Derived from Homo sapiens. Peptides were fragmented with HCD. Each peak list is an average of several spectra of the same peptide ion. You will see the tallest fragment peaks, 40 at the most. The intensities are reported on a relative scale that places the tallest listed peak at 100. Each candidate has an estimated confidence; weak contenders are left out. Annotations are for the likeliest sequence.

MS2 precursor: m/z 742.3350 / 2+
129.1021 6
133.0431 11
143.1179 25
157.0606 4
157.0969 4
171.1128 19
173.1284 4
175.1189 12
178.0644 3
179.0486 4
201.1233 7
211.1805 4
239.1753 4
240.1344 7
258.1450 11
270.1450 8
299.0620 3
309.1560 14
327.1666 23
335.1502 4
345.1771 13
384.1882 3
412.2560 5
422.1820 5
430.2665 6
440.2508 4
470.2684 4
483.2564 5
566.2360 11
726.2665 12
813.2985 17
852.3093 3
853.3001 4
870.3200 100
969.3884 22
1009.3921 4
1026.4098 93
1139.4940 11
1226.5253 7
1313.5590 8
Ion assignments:
y1	175.1189
y2	335.1502
y3	422.1820
y5	566.2360
y6	726.2665
y7	813.2985
y8	870.3200
y9	969.3884
y10	1026.4098
y11	1139.4940
y12	1226.5253
y13	1313.5590
b2	171.1128
b3	258.1450
b4	345.1771
y8-H2O	852.3093
y8-NH3	853.3001
y10-NH3	1009.3921
b3-H2O	240.1344
b4-H2O	327.1666
b5-H2O	440.2508
a2	143.1179
internal GV-CO	129.1021
internal GV	157.0969
internal IS-CO	173.1284
internal IS	201.1233
C(cam) immonium	133.0431
ID: GISSLGVGSC[+57.0215]GSSC[+57.0215]R - firm
Modifications: carbamidomethylation on C10 and carbamidomethylation on C14
Chemical formula: C56H98N20O23S2
Calculated mass: 1482.6555 Da
Intensity explained: 87%
Bonds covered: 12 of 14
Source protein: Keratin, type II cuticular Hb1 (KRT81, Q14533)
Protein positions: 489-503
Species: Homo sapiens
Residues the ladder does not order: G1-I2, G11-S12